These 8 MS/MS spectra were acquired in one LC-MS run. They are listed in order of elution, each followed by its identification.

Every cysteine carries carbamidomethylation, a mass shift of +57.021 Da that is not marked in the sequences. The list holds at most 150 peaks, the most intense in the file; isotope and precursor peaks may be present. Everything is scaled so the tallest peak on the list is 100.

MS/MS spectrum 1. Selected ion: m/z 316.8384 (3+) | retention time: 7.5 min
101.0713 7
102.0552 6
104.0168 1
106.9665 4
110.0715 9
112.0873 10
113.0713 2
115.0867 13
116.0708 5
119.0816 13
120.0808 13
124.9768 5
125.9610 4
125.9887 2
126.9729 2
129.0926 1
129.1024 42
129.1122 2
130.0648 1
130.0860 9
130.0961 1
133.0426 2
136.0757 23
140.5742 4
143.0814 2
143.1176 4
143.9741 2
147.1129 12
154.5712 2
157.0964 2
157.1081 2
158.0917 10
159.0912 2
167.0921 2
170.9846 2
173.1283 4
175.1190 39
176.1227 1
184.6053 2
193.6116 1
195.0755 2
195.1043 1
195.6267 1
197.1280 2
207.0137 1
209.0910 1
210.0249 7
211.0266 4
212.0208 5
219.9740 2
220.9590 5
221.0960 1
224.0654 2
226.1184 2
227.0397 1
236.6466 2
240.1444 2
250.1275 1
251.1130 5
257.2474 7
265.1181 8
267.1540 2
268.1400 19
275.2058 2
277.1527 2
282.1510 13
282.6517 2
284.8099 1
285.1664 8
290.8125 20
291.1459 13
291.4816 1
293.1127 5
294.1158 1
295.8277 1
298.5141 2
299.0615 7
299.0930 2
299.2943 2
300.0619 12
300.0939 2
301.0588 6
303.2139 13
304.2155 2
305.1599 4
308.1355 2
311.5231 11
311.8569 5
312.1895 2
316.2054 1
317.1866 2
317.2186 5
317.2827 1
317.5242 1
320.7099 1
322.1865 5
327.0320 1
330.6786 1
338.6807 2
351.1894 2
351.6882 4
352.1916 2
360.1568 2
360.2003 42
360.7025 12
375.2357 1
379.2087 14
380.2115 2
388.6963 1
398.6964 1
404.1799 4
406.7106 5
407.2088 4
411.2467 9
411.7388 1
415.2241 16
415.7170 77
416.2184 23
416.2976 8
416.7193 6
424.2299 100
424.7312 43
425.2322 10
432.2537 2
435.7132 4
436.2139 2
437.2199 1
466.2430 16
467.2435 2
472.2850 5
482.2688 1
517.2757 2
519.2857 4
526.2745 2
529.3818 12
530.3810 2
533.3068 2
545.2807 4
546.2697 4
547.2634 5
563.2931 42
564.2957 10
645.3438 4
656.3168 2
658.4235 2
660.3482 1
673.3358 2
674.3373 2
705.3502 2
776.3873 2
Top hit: TQRPSGFR, secure
Modified residues: none | Mass error: -0.4 ppm | Observed mass: 947.493 Da
Matched peaks:
Q immonium: 101.0713
R-NH3 immonium: 112.0873
F immonium: 120.0808
R immonium: 129.1122
y1-H2O: 157.1081
y1-NH3: 158.0917
y1: 175.1190
y1 13C: 176.1227
b3-H2O^2+: 184.6053
b3^2+: 193.6116
y5^2+: 282.1510
y5^2+ 13C: 282.6517
int QR: 285.1664
y2-NH3: 305.1599
y2: 322.1865
y6-NH3^2+: 351.6882
y6-NH3^2+ 13C: 352.1916
y6^2+: 360.2003
y6^2+ 13C: 360.7025
y3: 379.2087
y3 13C: 380.2115
y7-H2O^2+: 415.2241
y7-NH3^2+: 415.7170
y7-NH3^2+ 13C: 416.2184
y7-NH3^2+ 13C2: 416.7193
y7^2+: 424.2299
y7^2+ 13C: 424.7312
y7^2+ 13C2: 425.2322
y4: 466.2430
y4 13C: 467.2435
y5-H2O: 545.2807
y5-NH3: 546.2697
y5: 563.2931
y5 13C: 564.2957

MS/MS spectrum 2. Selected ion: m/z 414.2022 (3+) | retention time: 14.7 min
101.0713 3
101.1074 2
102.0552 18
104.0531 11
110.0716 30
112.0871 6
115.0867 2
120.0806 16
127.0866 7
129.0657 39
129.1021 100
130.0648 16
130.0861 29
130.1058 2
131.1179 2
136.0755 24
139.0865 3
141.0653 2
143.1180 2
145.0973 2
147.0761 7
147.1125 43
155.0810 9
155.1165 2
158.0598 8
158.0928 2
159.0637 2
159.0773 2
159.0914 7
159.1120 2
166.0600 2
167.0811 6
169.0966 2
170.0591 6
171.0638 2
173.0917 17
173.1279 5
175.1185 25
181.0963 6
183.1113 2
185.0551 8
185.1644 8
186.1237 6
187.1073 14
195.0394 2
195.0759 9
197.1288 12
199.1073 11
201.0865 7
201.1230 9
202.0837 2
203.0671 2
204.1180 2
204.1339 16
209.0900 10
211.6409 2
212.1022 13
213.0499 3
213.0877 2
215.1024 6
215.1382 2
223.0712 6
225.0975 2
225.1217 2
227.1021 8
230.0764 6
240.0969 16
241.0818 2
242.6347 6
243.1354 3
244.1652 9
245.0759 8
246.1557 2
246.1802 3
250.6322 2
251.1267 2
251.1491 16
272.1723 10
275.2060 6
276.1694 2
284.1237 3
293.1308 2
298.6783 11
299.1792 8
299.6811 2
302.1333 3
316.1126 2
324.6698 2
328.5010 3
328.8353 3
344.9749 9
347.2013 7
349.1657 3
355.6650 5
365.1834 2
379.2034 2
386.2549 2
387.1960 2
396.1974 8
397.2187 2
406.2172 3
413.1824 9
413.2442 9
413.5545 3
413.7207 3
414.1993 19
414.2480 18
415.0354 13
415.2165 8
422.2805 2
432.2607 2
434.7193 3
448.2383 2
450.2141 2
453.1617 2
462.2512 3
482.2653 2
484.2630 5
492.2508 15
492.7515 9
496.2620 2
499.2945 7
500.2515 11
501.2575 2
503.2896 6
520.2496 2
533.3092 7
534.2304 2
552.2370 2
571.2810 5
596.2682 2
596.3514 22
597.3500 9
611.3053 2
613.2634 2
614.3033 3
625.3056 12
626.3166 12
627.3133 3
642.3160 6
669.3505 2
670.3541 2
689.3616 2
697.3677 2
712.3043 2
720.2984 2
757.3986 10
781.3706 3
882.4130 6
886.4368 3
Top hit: EQPESHTWVK, secure
Modified residues: none | Mass error: -2.9 ppm | Observed mass: 1239.585 Da
Matched peaks:
Q immonium: 101.0713
K immonium: 101.1074
a1: 102.0552
H immonium: 110.0716
y1-H2O: 129.1021
y1-NH3: 130.0861
y1-H2O 13C: 130.1058
y1: 147.1125
W immonium: 159.0914
b2-H2O: 240.0969
b2-NH3: 241.0818
y2: 246.1802
y8^3+: 328.5010
y8^3+ 13C: 328.8353
y6^2+: 379.2034
y3-H2O: 414.2480
y3: 432.2607
y7-H2O^2+: 434.7193
y8^2+: 492.2508
y8^2+ 13C: 492.7515
y4: 533.3092
int PESHT: 552.2370
y6: 757.3986
y7: 886.4368

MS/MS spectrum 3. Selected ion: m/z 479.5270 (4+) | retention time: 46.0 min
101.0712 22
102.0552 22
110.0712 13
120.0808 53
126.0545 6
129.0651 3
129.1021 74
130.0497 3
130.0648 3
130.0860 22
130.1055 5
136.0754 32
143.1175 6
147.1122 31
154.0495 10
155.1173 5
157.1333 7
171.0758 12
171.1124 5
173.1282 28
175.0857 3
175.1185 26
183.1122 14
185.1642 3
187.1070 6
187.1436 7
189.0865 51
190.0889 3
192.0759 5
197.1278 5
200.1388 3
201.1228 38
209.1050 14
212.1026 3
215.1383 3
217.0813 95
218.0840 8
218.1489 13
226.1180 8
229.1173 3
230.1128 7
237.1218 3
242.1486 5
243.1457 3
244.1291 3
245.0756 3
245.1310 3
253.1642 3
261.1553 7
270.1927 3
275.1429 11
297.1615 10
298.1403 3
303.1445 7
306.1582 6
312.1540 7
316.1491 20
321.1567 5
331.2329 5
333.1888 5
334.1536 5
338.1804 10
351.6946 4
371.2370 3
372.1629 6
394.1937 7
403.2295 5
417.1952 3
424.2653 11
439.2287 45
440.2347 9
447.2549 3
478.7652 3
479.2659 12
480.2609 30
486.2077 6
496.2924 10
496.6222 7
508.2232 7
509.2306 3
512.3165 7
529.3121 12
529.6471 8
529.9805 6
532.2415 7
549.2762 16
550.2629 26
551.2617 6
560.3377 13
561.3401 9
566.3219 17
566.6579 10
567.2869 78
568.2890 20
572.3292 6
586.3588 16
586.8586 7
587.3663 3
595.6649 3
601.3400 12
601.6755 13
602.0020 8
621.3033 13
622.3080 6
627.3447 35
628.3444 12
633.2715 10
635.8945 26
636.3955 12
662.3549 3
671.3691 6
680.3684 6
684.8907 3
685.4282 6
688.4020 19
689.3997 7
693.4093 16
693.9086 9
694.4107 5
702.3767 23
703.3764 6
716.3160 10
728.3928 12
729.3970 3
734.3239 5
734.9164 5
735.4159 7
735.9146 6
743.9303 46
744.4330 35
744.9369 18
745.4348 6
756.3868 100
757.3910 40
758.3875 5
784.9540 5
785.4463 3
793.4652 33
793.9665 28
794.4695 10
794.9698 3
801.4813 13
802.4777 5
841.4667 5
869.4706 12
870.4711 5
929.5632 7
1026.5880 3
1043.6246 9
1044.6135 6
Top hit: ISEVTDVKNKLQTQLAK, secure
Modified residues: none | Mass error: +0.2 ppm | Observed mass: 1914.079 Da
Matched peaks:
Q immonium: 101.0712
E immonium: 102.0552
y1-H2O: 129.1021
y1-NH3: 130.0860
y1: 147.1122
a2: 173.1282
b2-H2O: 183.1122
y2-H2O: 200.1388
b2: 201.1228
y2: 218.1489
int SEV-H2O: 298.1403
b3-H2O: 312.1540
int SEV: 316.1491
y3: 331.2329
int KNK: 371.2370
int SEVT: 417.1952
y11^3+: 424.2653
y13^3+: 496.2924
y13^3+ 13C: 496.6222
y14^3+: 529.3121
y14^3+ 13C: 529.6471
y14^3+ 13C2: 529.9805
y5: 560.3377
y5 13C: 561.3401
y15^3+: 572.3292
y10^2+: 586.3588
y10^2+ 13C: 586.8586
y16^3+: 601.3400
y16^3+ 13C: 601.6755
y11^2+: 635.8945
y11^2+ 13C: 636.3955
y6-NH3: 671.3691
y12-NH3^2+: 684.8907
y6: 688.4020
y6 13C: 689.3997
y12^2+: 693.4093
y12^2+ 13C: 693.9086
y12^2+ 13C2: 694.4107
y13-H2O^2+: 734.9164
y13-NH3^2+: 735.4159
y13-NH3^2+ 13C: 735.9146
y13^2+: 743.9303
y13^2+ 13C: 744.4330
y13^2+ 13C2: 744.9369
y13^2+ 13C3: 745.4348
y14-NH3^2+: 784.9540
y14^2+: 793.4652
y14^2+ 13C: 793.9665
y14^2+ 13C2: 794.4695
y14^2+ 13C3: 794.9698
y7: 801.4813
y7 13C: 802.4777
y8: 929.5632
y9-NH3: 1026.5880
y9: 1043.6246

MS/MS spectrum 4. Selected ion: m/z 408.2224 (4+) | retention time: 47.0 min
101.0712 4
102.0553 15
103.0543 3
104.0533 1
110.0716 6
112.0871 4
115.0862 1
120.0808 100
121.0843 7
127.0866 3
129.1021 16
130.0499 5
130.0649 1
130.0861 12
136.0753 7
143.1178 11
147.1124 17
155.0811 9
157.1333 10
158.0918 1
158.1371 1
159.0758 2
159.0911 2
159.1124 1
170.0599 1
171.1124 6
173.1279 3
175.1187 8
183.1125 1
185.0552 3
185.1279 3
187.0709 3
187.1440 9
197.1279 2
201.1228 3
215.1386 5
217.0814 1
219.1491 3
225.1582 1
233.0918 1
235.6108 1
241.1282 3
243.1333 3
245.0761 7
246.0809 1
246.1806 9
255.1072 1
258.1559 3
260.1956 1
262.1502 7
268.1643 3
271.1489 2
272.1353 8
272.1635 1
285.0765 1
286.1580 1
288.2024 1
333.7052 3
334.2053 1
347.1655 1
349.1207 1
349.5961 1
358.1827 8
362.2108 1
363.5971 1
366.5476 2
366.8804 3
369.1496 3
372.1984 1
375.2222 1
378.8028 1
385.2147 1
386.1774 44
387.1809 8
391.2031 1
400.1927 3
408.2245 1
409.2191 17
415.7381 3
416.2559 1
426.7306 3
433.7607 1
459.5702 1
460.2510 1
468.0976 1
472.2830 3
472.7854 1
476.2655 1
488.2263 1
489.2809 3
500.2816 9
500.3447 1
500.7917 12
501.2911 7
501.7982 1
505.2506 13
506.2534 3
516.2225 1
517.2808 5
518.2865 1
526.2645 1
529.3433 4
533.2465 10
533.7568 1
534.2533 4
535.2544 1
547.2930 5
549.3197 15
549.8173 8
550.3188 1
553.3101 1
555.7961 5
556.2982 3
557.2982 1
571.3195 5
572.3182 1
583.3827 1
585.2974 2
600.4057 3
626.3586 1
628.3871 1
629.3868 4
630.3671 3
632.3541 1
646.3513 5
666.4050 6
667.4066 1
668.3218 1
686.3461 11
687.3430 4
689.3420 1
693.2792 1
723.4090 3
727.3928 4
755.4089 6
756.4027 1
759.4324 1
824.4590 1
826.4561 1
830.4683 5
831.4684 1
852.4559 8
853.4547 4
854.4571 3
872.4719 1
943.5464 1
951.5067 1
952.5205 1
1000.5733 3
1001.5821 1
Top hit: RDNFPGLALRDEVK, secure
Modified residues: none | Mass error: -1.8 ppm | Observed mass: 1628.860 Da
Matched peaks:
E immonium: 102.0553
R-NH3 immonium: 112.0871
F immonium: 120.0808
F immonium 13C: 121.0843
int PG-CO: 127.0866
y1-H2O: 129.1021
y1-NH3: 130.0861
int GL-CO: 143.1178
y1: 147.1124
int PG: 155.0811
int LA-CO: 157.1333
int LA-CO 13C: 158.1371
int GL: 171.1124
int LA: 185.1279
int DE-CO: 217.0814
int DE: 245.0761
int DE 13C: 246.0809
y2: 246.1806
b2-NH3: 255.1072
int PGL: 268.1643
b2: 272.1353
a3: 358.1827
y10^3+: 366.5476
y10^3+ 13C: 366.8804
b3-NH3: 369.1496
y3: 375.2222
b3: 386.1774
b3 13C: 387.1809
prec^4+: 408.2245
y7^2+: 415.7381
y8^2+: 472.2830
y8^2+ 13C: 472.7854
y9^2+: 500.7917
y9^2+ 13C: 501.2911
a4: 505.2506
a4 13C: 506.2534
b4-NH3: 516.2225
b4: 533.2465
b4 13C: 534.2533
b4 13C2: 535.2544
y10^2+: 549.3197
y10^2+ 13C: 549.8173
y10^2+ 13C2: 550.3188
y5: 646.3513
y6: 759.4324
y7: 830.4683
y7 13C: 831.4684
y8: 943.5464
y9: 1000.5733
y9 13C: 1001.5821

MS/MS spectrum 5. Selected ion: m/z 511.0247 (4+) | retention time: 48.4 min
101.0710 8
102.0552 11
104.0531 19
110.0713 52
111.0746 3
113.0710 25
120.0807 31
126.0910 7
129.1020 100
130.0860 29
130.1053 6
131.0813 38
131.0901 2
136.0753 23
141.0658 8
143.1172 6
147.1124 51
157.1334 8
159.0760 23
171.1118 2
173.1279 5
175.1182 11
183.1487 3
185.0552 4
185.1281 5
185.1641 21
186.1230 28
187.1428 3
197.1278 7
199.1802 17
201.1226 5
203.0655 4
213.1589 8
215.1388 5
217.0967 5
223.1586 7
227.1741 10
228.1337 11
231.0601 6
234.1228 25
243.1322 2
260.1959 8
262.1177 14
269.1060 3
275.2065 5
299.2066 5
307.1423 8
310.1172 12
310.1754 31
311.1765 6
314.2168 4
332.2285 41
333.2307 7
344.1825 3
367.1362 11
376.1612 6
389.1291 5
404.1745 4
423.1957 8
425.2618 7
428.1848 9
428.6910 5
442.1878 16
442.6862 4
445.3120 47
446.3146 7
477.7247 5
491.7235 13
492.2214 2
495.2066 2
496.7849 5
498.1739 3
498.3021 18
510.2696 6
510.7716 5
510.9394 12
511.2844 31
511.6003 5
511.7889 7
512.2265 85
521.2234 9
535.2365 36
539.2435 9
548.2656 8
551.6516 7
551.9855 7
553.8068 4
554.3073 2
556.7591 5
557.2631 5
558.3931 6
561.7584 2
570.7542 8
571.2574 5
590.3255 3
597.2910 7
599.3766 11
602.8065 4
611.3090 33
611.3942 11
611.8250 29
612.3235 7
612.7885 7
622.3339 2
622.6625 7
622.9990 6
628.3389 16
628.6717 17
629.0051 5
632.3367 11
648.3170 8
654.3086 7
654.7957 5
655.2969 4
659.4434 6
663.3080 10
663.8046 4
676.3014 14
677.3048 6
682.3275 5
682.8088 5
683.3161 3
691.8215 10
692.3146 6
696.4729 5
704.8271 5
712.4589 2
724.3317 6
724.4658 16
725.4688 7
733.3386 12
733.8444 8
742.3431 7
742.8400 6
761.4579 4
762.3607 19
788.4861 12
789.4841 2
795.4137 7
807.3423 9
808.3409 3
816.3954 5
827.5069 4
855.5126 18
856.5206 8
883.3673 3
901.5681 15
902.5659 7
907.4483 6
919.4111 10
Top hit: GTN[Deamidated]DMKQQHVIETLIGKK, probable
Modified residues: deamidation on N3 | Mass error: +1.1 ppm | Observed mass: 2040.070 Da
Matched peaks:
Q immonium: 101.0710
E immonium: 102.0552
M immonium: 104.0531
H immonium: 110.0713
H immonium 13C: 111.0746
y1-H2O: 129.1020
y1-NH3: 130.0860
y1-H2O 13C: 130.1053
a2: 131.0813
y1-NH3 13C: 131.0901
b2-H2O: 141.0658
y1: 147.1124
b2: 159.0760
y4^2+: 223.1586
y2: 275.2065
int IGK: 299.2066
y3-H2O: 314.2168
y3: 332.2285
y3 13C: 333.2307
int IET: 344.1825
b4: 389.1291
y4: 445.3120
y4 13C: 446.3146
b9^2+: 521.2234
y14^3+: 551.6516
y14^3+ 13C: 551.9855
y5: 558.3931
b10^2+: 570.7542
b10^2+ 13C: 571.2574
y16^3+: 628.3389
y16^3+ 13C: 628.6717
y16^3+ 13C2: 629.0051
y6: 659.4434
b12-H2O^2+: 682.8088
b12-H2O^2+ 13C: 683.3161
b12^2+: 691.8215
b13-H2O^2+: 733.3386
b13-H2O^2+ 13C: 733.8444
b13^2+: 742.3431
b13^2+ 13C: 742.8400
y13^2+: 761.4579
y7: 788.4861
y7 13C: 789.4841
y8: 901.5681
y8 13C: 902.5659

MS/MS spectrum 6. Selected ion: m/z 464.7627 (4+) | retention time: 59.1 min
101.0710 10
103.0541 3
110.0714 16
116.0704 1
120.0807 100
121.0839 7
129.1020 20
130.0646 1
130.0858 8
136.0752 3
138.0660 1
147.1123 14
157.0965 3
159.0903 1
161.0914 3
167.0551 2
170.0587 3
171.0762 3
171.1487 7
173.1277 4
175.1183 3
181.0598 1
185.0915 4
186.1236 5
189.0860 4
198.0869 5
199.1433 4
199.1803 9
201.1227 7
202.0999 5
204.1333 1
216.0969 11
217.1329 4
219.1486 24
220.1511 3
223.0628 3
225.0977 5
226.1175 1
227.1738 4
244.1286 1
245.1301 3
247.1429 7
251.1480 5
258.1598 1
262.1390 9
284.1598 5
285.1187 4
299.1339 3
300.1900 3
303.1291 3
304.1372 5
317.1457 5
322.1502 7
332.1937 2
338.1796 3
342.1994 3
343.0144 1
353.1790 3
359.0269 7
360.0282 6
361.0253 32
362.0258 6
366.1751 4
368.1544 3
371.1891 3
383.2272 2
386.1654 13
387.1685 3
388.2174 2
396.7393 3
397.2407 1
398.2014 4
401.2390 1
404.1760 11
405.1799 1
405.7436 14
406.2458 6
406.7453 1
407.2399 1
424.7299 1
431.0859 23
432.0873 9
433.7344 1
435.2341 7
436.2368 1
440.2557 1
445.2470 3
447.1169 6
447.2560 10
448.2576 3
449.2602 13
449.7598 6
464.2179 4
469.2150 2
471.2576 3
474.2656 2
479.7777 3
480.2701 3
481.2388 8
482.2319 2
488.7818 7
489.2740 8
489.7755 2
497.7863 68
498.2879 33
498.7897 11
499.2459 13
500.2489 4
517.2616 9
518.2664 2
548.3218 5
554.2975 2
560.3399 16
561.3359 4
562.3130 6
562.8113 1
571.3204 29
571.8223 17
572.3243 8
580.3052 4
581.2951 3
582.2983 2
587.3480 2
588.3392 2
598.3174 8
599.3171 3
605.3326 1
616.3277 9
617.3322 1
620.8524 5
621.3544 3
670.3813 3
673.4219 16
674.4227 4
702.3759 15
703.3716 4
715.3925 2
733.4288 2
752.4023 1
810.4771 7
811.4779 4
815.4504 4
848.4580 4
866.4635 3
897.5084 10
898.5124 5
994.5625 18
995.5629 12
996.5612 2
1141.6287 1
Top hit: TSQSLVVFPSHLLGKDK, secure
Modified residues: none | Mass error: +0.7 ppm | Observed mass: 1855.022 Da
Matched peaks:
Q immonium: 101.0710
H immonium: 110.0714
F immonium: 120.0807
F immonium 13C: 121.0839
y1-H2O: 129.1020
y1-NH3: 130.0858
y1: 147.1123
int PS-CO: 157.0965
a2: 161.0914
b2-H2O: 171.0762
int VV-CO: 171.1487
int SL-CO: 173.1277
int PS: 185.0915
int GK: 186.1236
b2: 189.0860
int SQ-H2O: 198.0869
int VV: 199.1433
int LL-CO: 199.1803
int SL: 201.1227
int SQ: 216.0969
int VF-CO: 219.1486
int VF-CO 13C: 220.1511
int SH: 225.0977
int LL: 227.1738
y2-H2O: 244.1286
int VF: 247.1429
int HL: 251.1480
y2: 262.1390
int SQS-H2O: 285.1187
b3-H2O: 299.1339
int SLV: 300.1900
int SQS: 303.1291
int PSH-H2O: 304.1372
b3: 317.1457
int PSH: 322.1502
y9^3+: 332.1937
int SHL: 338.1796
b4-H2O: 386.1654
b4-H2O 13C: 387.1685
y7-H2O^2+: 396.7393
y7-H2O^2+ 13C: 397.2407
b4: 404.1760
b4 13C: 405.1799
y7^2+: 405.7436
y7^2+ 13C: 406.2458
y7^2+ 13C2: 406.7453
int PSHL: 435.2341
int PSHL 13C: 436.2368
y8-H2O^2+: 440.2557
y4: 447.2560
y4 13C: 448.2576
y8^2+: 449.2602
y8^2+ 13C: 449.7598
int FPSH: 469.2150
y9-H2O^2+: 488.7818
y9-NH3^2+: 489.2740
y9-NH3^2+ 13C: 489.7755
y9^2+: 497.7863
y9^2+ 13C: 498.2879
y9^2+ 13C2: 498.7897
b5-H2O: 499.2459
b5-H2O 13C: 500.2489
b5: 517.2616
b5 13C: 518.2664
y5: 560.3399
y10-H2O^2+: 562.3130
y10-H2O^2+ 13C: 562.8113
y10^2+: 571.3204
y10^2+ 13C: 571.8223
y10^2+ 13C2: 572.3243
b6-H2O: 598.3174
b6-H2O 13C: 599.3171
b6: 616.3277
b6 13C: 617.3322
y11^2+: 620.8524
y11^2+ 13C: 621.3544
y12^2+: 670.3813
y6: 673.4219
y6 13C: 674.4227
b7: 715.3925
y7: 810.4771
y7 13C: 811.4779
y8: 897.5084
y8 13C: 898.5124
y9: 994.5625
y9 13C: 995.5629
y9 13C2: 996.5612
y10: 1141.6287

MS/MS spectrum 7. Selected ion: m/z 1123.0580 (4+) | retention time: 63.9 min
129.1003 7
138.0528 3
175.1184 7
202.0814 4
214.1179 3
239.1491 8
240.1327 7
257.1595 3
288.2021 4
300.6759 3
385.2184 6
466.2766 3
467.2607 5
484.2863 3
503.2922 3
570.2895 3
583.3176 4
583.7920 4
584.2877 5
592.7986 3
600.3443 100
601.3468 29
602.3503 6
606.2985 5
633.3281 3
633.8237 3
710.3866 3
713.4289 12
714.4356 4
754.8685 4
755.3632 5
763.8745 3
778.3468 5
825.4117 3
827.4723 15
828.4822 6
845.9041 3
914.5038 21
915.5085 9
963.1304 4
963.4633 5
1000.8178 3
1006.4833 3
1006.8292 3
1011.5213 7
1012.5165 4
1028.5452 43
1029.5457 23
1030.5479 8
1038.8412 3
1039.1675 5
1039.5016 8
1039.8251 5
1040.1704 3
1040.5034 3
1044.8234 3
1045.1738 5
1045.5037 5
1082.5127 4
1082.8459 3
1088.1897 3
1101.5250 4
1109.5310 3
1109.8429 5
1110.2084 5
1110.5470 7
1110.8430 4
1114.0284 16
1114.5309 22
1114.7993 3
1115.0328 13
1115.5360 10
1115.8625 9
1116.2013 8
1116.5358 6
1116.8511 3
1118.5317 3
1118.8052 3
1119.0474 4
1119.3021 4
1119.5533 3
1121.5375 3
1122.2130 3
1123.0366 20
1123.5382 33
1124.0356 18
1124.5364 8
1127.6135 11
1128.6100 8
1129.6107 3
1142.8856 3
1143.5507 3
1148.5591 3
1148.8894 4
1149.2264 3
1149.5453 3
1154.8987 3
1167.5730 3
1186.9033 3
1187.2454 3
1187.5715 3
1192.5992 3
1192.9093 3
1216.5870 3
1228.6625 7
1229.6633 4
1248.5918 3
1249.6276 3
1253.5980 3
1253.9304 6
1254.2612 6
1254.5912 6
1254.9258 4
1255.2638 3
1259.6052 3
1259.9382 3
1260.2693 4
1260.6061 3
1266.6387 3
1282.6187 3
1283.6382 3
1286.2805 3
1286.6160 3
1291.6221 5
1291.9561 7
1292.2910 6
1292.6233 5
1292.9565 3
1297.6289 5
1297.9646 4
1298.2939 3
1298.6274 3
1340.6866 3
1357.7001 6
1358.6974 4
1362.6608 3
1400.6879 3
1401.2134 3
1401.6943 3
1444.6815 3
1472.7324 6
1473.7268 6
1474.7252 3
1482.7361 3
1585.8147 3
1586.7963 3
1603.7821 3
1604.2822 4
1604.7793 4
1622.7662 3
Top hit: QKQVKDN[Deamidated]ENVVNEYSSELEKHQLYIDETVNSNIPTNLR, probable; else QKQVKDNEN[Deamidated]VVNEYSSELEKHQLYIDETVNSNIPTNLR, outside chance
The doubt is over which residue is modified.
Modified residues: deamidation on N7 | Mass error: -0.4 ppm | Observed mass: 4488.203 Da
Matched peaks for the first candidate:
y1: 175.1184
int NS: 202.0814
int NV: 214.1179
b2-H2O: 239.1491
b2-NH3: 240.1327
b2: 257.1595
y2: 288.2021
y5^2+: 300.6759
b3: 385.2184
b4-H2O: 466.2766
b4-NH3: 467.2607
b4: 484.2863
y4: 503.2922
y5-NH3: 583.3176
b10-H2O^2+: 583.7920
b10-NH3^2+: 584.2877
b10^2+: 592.7986
y5: 600.3443
y5 13C: 601.3468
y5 13C2: 602.3503
b11-H2O^2+: 633.3281
b6-NH3: 710.3866
y6: 713.4289
y6 13C: 714.4356
b13-H2O^2+: 754.8685
b13-NH3^2+: 755.3632
b13^2+: 763.8745
b7-NH3: 825.4117
y7: 827.4723
y7 13C: 828.4822
y8: 914.5038
y8 13C: 915.5085
y9-NH3: 1011.5213
y9-NH3 13C: 1012.5165
y9: 1028.5452
y9 13C: 1029.5457
y9 13C2: 1030.5479
prec-NH3^4+: 1118.8052
prec-NH3^4+ 13C: 1119.0474
prec-NH3^4+ 13C2: 1119.3021
prec-NH3^4+ 13C3: 1119.5533
y10: 1127.6135
y10 13C: 1128.6100
y10 13C2: 1129.6107
y11: 1228.6625
y11 13C: 1229.6633
b32^3+: 1259.6052
b32^3+ 13C: 1259.9382
b32^3+ 13C2: 1260.2693
b32^3+ 13C3: 1260.6061
b11-NH3: 1266.6387
y12-NH3: 1340.6866
y12: 1357.7001
y12 13C: 1358.6974
b23-NH3^2+: 1362.6608
y13: 1472.7324
y25-NH3^2+: 1473.7268
y14: 1585.8147
y27^2+: 1603.7821
y27^2+ 13C: 1604.2822
y27^2+ 13C2: 1604.7793
b27-NH3^2+: 1622.7662

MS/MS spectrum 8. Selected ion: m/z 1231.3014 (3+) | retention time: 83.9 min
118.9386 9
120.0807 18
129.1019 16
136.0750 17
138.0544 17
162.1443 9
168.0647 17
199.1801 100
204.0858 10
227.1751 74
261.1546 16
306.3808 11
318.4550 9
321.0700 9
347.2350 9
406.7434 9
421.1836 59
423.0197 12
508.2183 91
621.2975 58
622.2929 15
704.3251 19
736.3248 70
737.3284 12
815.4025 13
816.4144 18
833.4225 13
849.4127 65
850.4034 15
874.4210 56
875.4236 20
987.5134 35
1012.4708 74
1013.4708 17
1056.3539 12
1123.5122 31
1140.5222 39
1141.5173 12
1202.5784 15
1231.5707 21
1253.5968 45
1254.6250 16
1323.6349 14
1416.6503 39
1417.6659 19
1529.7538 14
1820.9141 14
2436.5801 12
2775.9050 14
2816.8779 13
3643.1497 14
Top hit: LILSENYLTELPKDSFEGLLYLQYLDLSCNK, probable
Modified residues: only the fixed ones | Mass error: +2.2 ppm | Observed mass: 3690.882 Da
Matched peaks:
F immonium: 120.0807
y1-H2O: 129.1019
Y immonium: 136.0750
a2: 199.1801
b2: 227.1751
y2: 261.1546
y3: 421.1836
y4: 508.2183
y5: 621.2975
int PKDSFE: 704.3251
y6: 736.3248
y6 13C: 737.3284
b7-NH3: 816.4144
b7: 833.4225
y7: 849.4127
y8: 1012.4708
y8 13C: 1013.4708
y9-NH3: 1123.5122
y9: 1140.5222
y9 13C: 1141.5173
y10: 1253.5968
y12: 1529.7538

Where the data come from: Taxon: Homo sapiens. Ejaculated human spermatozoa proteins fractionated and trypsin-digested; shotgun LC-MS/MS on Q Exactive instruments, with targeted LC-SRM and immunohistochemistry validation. Experimental condition: material: ejaculated spermatozoa. enzyme=trypsin. The peptide ions were fragmented by HCD.